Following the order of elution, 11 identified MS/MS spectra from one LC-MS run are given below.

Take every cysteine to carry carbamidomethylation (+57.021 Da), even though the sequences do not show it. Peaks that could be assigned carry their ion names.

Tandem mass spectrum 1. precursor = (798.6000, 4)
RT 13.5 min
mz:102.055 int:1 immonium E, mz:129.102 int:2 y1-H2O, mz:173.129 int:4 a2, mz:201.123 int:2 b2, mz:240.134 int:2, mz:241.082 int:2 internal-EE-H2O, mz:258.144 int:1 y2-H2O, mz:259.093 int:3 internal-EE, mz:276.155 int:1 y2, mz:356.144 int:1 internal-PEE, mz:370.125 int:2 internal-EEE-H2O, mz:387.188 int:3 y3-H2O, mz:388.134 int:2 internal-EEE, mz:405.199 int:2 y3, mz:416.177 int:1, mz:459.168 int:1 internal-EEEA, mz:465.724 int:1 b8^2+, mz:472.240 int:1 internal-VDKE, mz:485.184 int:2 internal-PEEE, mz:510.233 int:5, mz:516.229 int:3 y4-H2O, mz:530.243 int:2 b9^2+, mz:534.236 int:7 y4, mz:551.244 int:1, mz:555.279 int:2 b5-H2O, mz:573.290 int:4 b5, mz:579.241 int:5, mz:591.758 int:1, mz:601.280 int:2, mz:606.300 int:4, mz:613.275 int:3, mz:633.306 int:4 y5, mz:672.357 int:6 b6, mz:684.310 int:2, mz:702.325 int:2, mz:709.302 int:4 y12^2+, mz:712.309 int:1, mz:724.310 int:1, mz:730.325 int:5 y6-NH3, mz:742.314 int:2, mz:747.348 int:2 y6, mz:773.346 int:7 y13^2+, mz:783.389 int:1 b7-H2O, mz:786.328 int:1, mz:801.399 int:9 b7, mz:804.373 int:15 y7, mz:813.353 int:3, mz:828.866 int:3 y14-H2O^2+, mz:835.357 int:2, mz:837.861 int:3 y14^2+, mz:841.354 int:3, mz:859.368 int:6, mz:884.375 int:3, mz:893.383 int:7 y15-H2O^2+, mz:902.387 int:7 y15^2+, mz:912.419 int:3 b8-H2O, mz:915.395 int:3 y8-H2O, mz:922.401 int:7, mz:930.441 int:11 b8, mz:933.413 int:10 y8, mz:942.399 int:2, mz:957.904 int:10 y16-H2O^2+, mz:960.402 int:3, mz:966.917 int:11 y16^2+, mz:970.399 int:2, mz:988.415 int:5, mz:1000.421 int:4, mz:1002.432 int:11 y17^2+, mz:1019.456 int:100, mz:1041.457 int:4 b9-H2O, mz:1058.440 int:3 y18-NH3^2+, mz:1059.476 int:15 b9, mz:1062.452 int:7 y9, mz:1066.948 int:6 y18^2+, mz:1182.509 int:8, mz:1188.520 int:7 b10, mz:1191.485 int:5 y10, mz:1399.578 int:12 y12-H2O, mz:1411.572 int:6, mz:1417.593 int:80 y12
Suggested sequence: TVDKEVEEEEAEEEKPEEEEGNVEEEK, very strong, 99%
Precursor error: +0.8 ppm
Source protein: Histidine kinase/HSP90-like ATPase domain-containing protein (PPAR00522_LOCUS4329, A0A7S0YC02)
Likely co-fragmented peptide: SVDNYPSNDCLGTR (2+), giving b4 416.177, b5 579.241, y5 606.300, y8 922.401, y9 1019.456

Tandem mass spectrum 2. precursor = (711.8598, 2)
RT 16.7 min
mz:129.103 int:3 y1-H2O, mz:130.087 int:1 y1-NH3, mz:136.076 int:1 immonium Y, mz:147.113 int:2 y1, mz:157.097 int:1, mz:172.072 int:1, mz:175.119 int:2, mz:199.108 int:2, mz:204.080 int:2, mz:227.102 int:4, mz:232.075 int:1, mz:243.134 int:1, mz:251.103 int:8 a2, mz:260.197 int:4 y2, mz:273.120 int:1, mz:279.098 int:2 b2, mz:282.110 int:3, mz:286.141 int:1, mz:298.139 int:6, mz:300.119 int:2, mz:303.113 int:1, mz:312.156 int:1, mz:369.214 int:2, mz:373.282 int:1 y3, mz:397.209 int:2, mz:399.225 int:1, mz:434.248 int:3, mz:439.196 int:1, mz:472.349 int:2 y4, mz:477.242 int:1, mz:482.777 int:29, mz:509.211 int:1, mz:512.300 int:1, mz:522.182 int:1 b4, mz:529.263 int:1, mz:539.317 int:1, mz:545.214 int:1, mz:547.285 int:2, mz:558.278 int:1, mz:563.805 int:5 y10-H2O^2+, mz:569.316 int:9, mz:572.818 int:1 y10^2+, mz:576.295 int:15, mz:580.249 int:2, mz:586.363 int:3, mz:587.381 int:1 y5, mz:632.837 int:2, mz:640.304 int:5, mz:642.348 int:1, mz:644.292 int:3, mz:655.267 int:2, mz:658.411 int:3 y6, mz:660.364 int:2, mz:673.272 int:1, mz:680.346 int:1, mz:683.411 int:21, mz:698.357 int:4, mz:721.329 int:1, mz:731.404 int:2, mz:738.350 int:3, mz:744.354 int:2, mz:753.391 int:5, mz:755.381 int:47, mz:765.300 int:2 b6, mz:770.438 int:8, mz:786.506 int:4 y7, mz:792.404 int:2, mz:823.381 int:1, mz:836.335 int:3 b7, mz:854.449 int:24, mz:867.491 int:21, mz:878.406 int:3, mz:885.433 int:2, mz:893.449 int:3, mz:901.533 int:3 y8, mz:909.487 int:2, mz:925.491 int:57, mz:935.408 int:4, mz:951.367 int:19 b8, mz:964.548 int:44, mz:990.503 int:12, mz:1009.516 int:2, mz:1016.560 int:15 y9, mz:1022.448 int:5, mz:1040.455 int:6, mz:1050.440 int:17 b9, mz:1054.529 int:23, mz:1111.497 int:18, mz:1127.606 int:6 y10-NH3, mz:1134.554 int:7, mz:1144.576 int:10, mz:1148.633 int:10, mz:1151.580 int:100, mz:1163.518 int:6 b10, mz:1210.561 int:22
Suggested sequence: DYQDDKADVILK, very strong, 99%
Precursor error: +0.9 ppm
Source protein: Eukaryotic translation initiation factor 4C (PPAR00522_LOCUS16786, A0A7S0YR93)
Likely co-fragmented peptide: GNTPSPPSPPALASK (2+), giving b2 172.072, b3 273.120, y7 683.411, y8 770.438, y9 867.491, y10 964.548, y12 1148.633

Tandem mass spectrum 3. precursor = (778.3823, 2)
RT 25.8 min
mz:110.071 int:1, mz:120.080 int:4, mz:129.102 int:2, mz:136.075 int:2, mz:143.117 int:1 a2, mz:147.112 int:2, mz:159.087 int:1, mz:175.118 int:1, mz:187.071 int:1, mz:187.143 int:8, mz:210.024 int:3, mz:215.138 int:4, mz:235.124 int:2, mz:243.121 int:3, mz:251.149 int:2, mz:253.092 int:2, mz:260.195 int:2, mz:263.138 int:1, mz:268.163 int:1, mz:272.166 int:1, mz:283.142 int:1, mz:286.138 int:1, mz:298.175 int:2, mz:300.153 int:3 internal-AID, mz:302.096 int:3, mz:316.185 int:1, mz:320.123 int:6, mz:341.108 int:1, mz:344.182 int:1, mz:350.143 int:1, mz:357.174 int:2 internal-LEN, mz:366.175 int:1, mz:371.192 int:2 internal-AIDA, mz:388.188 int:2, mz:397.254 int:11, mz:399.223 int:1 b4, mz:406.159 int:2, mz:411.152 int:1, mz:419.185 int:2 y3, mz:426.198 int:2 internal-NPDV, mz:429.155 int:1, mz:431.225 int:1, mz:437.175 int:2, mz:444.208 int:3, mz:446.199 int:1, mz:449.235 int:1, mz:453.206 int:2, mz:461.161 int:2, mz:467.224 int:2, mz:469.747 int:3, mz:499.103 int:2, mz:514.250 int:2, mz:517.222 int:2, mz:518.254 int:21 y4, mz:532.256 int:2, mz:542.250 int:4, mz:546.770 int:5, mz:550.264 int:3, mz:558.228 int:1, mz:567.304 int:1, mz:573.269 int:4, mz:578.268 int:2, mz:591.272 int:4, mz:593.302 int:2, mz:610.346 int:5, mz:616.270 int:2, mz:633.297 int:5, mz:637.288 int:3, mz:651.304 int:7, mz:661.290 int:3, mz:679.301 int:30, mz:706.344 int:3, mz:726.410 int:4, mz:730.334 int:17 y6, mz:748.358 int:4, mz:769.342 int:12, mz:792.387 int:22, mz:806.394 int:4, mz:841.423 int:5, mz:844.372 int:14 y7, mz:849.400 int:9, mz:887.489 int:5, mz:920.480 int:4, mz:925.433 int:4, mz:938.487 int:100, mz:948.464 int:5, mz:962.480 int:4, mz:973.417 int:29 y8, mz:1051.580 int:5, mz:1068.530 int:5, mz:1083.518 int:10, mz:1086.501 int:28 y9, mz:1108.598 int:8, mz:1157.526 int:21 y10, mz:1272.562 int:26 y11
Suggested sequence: VAIDALENPDVRDE, very strong, 99%
Precursor error: -1.6 ppm
Source protein: cyclin-dependent kinase (PPAR00522_LOCUS17380, A0A7S0YKV0)

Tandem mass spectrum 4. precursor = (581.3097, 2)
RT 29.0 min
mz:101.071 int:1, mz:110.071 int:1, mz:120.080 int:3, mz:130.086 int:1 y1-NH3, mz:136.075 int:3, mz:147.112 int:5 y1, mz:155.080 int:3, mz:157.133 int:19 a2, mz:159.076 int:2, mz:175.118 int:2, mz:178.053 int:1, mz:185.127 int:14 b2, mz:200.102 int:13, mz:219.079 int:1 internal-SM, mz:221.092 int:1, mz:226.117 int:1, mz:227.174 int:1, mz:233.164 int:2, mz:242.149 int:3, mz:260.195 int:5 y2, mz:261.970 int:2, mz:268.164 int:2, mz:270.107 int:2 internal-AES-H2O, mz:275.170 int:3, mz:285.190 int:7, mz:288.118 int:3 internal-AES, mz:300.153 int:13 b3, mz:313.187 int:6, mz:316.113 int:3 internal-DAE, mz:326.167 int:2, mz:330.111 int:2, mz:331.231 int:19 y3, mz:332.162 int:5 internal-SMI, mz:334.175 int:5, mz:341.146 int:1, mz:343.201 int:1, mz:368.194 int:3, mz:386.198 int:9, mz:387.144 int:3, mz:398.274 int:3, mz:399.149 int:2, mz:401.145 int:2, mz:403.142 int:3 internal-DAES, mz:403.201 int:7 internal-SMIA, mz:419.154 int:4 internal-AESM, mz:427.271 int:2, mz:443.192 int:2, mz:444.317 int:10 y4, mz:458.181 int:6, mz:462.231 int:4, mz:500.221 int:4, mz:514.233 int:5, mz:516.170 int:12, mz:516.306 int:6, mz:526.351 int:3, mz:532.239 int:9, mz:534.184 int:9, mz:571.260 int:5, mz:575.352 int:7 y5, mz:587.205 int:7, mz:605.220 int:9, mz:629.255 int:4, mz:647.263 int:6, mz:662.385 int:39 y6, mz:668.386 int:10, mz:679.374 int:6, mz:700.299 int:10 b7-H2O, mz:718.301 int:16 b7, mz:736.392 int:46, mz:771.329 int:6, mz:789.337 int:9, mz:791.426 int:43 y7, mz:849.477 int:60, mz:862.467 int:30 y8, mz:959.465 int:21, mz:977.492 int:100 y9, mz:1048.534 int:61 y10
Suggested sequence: LADAESMIALK, very strong, 99%
Precursor error: -5.4 ppm
Source protein: 4Fe-4S Mo/W bis-MGD-type domain-containing protein (PPAR00522_LOCUS2517, A0A7S0YAQ0)

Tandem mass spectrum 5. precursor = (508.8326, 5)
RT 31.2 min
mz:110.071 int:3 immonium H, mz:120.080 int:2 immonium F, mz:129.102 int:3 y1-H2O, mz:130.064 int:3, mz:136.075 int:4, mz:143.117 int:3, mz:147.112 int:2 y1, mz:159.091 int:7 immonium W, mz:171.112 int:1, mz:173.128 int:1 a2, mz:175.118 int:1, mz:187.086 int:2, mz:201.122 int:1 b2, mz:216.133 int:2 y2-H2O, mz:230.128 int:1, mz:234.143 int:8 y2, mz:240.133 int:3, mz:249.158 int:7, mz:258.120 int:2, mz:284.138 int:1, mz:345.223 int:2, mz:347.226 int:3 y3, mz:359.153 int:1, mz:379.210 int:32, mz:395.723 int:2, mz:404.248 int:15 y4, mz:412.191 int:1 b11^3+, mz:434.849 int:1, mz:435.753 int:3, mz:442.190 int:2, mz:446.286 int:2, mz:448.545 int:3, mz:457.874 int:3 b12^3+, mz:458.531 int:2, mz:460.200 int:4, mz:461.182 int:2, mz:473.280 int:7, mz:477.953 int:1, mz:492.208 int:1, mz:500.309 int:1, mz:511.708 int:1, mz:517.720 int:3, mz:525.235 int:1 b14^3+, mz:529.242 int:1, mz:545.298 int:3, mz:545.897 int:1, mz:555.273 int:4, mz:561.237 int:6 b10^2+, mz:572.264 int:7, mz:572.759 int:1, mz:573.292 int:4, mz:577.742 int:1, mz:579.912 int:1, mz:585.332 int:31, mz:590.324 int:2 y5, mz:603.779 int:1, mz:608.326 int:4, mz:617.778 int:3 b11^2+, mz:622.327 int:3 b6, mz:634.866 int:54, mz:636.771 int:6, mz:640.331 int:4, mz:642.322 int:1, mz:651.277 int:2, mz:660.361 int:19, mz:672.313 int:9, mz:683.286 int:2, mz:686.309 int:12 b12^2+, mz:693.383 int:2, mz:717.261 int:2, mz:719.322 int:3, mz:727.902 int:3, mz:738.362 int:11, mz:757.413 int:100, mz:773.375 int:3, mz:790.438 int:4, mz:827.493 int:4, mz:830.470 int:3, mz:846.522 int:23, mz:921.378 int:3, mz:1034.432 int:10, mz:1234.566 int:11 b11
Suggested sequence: VTHNGLCHSDLHMAFDDWGISK, very strong, 99%
Precursor error: -4.2 ppm
Source protein: Enoyl reductase (ER) domain-containing protein (PPAR00522_LOCUS15430, A0A7S0VAU5)

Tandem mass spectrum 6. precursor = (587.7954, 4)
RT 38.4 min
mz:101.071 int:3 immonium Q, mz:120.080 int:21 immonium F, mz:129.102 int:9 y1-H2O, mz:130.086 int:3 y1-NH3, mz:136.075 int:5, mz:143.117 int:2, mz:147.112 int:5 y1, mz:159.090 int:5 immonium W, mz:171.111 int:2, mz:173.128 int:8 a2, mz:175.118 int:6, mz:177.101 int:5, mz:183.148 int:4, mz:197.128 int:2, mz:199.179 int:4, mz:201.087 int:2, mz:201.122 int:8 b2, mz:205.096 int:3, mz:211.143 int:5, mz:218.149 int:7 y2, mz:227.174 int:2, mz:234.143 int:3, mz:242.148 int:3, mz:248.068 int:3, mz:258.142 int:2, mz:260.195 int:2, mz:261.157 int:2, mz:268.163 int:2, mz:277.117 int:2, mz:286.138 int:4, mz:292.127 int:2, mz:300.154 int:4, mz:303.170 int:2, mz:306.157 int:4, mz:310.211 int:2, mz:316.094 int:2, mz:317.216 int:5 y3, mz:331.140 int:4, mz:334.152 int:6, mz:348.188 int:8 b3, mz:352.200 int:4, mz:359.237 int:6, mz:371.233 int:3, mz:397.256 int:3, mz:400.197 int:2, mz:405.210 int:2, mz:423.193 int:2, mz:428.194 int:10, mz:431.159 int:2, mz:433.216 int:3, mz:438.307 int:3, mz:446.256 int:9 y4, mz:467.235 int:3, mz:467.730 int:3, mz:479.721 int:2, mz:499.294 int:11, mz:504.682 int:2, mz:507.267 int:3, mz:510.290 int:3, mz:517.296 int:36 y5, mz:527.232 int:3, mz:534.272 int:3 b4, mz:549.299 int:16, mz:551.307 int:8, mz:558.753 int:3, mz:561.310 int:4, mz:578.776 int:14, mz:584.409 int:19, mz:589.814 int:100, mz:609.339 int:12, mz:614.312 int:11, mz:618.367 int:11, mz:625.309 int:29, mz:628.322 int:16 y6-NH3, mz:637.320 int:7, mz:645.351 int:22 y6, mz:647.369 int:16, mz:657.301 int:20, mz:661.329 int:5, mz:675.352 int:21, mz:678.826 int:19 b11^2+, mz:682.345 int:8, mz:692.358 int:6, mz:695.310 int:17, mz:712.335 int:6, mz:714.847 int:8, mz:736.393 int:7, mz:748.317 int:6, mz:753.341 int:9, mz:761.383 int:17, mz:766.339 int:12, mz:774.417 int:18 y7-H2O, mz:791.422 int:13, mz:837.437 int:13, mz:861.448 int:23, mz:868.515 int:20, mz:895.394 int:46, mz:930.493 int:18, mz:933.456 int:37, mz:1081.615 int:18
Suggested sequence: SIFWKPPHTFDAEFQAEVAK, strong, 90%
Precursor error: -4.8 ppm

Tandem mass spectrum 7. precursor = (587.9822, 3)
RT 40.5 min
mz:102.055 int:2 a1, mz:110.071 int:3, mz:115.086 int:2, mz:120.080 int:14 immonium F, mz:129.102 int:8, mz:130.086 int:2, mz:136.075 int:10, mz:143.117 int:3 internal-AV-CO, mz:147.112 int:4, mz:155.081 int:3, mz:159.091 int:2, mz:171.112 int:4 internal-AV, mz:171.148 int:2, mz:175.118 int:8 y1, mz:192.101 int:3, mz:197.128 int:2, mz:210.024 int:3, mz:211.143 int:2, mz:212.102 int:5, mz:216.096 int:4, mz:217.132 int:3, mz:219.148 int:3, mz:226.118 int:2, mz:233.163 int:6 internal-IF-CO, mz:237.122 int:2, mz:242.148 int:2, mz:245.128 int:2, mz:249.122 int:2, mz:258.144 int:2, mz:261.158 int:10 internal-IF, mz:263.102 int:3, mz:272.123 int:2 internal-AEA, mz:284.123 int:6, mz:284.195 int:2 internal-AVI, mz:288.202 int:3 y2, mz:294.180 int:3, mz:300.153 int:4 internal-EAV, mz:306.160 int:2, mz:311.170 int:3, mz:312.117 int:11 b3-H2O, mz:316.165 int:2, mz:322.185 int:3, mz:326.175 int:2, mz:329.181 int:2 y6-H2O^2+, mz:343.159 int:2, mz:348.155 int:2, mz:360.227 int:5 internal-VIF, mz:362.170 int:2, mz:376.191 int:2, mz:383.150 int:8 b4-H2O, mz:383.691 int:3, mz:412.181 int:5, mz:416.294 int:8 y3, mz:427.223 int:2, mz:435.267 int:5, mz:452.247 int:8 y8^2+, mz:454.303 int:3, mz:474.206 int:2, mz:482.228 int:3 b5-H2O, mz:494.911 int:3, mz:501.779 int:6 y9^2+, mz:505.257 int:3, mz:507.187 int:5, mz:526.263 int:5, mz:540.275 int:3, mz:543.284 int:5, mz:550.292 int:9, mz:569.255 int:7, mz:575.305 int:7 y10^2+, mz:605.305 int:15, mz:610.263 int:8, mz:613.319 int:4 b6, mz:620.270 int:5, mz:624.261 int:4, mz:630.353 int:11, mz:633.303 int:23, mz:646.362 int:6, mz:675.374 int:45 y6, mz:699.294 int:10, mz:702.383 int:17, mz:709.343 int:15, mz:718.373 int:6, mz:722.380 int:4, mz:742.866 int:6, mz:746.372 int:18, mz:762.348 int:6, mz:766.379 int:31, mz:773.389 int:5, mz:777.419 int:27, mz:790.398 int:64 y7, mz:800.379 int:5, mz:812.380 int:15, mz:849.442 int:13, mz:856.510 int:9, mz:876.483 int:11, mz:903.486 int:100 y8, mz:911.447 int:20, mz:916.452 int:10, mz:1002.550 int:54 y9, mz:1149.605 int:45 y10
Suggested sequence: EAEAVIFVIDSGDKIR, very strong, 99%
Precursor error: -3.5 ppm
Source protein: ADP-ribosylation factor-like protein 6 (PPAR00522_LOCUS1552, A0A6U0TTM1)

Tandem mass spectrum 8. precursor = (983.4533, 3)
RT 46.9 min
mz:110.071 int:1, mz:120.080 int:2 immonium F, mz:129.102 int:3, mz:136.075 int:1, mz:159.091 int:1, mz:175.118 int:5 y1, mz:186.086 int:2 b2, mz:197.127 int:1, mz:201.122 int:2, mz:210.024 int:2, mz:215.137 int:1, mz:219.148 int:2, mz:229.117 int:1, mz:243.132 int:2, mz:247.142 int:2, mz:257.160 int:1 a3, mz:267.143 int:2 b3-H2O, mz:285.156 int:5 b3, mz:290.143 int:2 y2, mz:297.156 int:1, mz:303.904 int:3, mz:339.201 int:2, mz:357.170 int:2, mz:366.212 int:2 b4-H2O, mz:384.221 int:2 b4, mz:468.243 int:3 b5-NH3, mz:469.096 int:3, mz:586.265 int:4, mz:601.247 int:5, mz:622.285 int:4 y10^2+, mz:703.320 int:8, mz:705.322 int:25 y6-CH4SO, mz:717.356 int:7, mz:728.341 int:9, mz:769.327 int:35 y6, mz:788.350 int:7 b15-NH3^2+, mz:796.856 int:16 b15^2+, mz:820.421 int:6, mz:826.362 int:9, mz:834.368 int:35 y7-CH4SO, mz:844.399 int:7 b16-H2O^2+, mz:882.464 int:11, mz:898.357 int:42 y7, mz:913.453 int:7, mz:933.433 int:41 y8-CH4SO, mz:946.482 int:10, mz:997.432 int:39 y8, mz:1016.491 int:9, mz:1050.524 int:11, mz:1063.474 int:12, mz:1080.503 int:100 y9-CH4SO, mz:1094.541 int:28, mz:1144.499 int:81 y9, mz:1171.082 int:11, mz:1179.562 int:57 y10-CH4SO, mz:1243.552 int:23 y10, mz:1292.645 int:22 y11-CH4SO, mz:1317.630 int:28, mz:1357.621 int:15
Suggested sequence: QGVVTM[Oxidation]EESKTAEDALVFVEGM[Oxidation]QFDR, strong, 90%
Precursor error: -6.7 ppm
Source protein: Uncharacterized protein (PPAR00522_LOCUS17685, A0A7S0VJG3)

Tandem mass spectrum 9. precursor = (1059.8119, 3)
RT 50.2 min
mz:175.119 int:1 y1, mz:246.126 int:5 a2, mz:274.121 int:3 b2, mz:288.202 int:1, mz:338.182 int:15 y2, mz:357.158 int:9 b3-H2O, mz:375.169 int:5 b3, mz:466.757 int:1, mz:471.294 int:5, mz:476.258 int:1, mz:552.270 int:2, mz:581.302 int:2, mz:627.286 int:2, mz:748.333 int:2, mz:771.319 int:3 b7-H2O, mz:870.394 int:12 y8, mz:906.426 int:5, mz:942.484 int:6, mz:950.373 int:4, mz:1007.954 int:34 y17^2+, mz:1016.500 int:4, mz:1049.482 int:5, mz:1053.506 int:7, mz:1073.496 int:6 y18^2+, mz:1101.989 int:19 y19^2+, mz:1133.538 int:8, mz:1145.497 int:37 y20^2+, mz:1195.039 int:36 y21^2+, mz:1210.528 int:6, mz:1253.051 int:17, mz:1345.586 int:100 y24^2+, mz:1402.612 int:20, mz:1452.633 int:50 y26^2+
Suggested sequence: CITIGEDVSGMPAFCRPWTEGGVGFDYR, strong, 90%
Precursor error: -0.5 ppm
Source protein: 1,4-alpha-glucan branching enzyme (PPAR00522_LOCUS14959, A0A7S0YKA0)

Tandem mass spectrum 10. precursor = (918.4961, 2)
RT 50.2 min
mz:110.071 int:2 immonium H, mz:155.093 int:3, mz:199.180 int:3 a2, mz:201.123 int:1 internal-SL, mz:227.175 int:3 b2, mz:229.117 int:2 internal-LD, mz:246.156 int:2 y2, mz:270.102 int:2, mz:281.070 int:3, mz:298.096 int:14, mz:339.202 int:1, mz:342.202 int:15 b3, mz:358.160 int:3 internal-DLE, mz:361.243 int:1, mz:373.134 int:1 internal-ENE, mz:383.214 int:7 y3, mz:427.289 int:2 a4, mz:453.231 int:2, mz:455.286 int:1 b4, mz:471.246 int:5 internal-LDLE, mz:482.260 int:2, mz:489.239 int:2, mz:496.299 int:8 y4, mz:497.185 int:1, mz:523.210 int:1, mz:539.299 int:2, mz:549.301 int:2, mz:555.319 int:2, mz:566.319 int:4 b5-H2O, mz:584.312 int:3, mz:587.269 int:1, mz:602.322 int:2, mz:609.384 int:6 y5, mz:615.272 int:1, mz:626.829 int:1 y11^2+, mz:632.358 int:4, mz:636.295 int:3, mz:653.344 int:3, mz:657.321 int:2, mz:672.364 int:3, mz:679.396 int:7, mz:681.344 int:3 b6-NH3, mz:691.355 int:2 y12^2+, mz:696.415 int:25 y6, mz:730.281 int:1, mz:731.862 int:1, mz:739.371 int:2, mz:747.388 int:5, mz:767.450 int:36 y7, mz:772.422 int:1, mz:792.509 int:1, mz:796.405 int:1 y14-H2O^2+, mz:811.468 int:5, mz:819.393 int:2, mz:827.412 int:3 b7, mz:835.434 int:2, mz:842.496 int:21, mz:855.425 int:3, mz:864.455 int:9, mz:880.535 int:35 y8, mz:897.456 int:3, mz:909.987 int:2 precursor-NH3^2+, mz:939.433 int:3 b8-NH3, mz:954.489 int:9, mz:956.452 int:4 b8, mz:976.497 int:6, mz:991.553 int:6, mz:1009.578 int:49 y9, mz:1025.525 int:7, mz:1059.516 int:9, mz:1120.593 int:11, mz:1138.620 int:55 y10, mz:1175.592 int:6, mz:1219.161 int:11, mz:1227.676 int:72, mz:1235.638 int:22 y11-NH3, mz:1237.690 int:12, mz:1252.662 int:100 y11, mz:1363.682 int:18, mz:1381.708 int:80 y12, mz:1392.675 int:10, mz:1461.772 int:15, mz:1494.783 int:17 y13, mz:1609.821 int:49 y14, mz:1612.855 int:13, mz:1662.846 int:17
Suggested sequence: LLDLENEELASLLHAR, very strong, 99%
Precursor error: -0.7 ppm
Source protein: 40S ribosomal protein S15 (PPAR00522_LOCUS2500, A0A7S0UPX5)

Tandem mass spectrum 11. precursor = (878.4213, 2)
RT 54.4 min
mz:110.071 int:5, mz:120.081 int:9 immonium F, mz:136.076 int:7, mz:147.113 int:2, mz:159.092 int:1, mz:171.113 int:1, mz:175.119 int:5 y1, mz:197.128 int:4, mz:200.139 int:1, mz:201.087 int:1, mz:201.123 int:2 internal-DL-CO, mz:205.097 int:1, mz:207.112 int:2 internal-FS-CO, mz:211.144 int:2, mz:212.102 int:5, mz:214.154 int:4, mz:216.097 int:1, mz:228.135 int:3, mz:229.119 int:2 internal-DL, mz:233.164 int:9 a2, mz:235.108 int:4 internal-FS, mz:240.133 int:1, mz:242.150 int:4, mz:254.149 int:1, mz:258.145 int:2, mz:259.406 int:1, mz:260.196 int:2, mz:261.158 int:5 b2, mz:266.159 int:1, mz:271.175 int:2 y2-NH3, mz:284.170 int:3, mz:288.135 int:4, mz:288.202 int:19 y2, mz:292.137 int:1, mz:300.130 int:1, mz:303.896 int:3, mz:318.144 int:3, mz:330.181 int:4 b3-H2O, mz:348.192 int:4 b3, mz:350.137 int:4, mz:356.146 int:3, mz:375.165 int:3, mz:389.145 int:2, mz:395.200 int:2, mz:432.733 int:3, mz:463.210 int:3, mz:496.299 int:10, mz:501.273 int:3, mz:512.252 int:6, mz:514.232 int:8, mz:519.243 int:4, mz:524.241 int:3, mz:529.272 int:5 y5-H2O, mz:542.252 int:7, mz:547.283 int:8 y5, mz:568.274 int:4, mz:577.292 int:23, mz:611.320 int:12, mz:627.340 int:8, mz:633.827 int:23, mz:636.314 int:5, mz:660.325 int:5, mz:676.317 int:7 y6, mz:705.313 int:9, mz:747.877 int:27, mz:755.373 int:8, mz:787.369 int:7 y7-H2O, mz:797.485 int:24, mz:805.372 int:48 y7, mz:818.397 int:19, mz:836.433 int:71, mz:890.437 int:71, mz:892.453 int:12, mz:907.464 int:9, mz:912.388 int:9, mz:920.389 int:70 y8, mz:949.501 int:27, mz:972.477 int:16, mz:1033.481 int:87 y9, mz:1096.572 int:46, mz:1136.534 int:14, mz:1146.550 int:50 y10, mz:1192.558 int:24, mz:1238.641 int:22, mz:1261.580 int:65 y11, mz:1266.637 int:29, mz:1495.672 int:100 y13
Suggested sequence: LFSFDLLDEEGSDIR, very strong, 99%
Precursor error: -4.7 ppm
Source protein: Replication protein A subunit (PPAR00522_LOCUS19775, A0A7S0YR29)
Likely co-fragmented peptide: QIFGTVPNVGVFDTAYHQTMPAHAFMYGLPYNLYEEHK (5+), giving y1 147.113, b2 242.150, y2 284.170, y4 542.252, y5 705.313, y6 818.397, y9 1192.558

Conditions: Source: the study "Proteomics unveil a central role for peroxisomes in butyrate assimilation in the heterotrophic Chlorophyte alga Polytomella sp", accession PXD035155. Source species: Polytomella sp. SAG 198.80. Total cell proteins stacked in 12% SDS-PAGE, in-gel trypsin digestion; nanoLC-MS/MS on Ultimate 3000 RSLCnano with C18 column (80 min gradient) and Q Exactive HF; label-free MS1 quantification. Sample details: strain: SAG 198.80; material: cells; medium: HAP medium with acetate (1 gC/L); time: exponential growth phase. Protease: trypsin. Spectrometer: Q Exactive HF.